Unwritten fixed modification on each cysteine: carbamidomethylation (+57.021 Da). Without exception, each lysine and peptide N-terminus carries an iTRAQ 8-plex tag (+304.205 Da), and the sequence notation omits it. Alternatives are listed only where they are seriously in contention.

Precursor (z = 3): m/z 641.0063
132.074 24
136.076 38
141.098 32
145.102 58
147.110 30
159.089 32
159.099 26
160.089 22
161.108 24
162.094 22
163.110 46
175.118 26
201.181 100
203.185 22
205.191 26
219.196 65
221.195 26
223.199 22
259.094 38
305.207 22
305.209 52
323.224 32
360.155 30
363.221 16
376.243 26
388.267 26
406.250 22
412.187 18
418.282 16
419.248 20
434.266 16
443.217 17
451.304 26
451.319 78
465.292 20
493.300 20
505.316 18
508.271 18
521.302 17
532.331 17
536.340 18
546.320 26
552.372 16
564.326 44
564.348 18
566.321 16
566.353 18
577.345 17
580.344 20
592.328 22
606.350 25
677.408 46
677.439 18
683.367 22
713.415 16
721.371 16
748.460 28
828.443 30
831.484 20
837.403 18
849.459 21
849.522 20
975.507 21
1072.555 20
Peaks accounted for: 451.319 y1 +K | 566.353 y2 +D | 713.415 y3 +F | 828.443 y4 +D | 975.507 y5 +F | 1072.555 y6 +P | 493.300 b2 +TS | 564.326 b3 +A | 677.408 b4 +L | 748.460 b5 +A | 546.320 b3-H2O | 831.484 b6-H2O | 465.292 a2 | 536.340 a3 | 360.155 int(PFD)
Call: TSALATPFDFDK
Match confidence: 0.99
Modifications: only the fixed ones
Elemental formula: C74[13C]14H137N19[15N]2O26
Mass error: -25.1 ppm
Intensity explained: 25%
Bond coverage: 10 of 11
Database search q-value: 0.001
Observed mass: 1919.997 Da
Order taken from the database: T1-S2

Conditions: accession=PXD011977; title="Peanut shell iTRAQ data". Sample: Arachis hypogaea. Digestion enzyme: trypsin. Note that the instrument was TripleTOF 5600.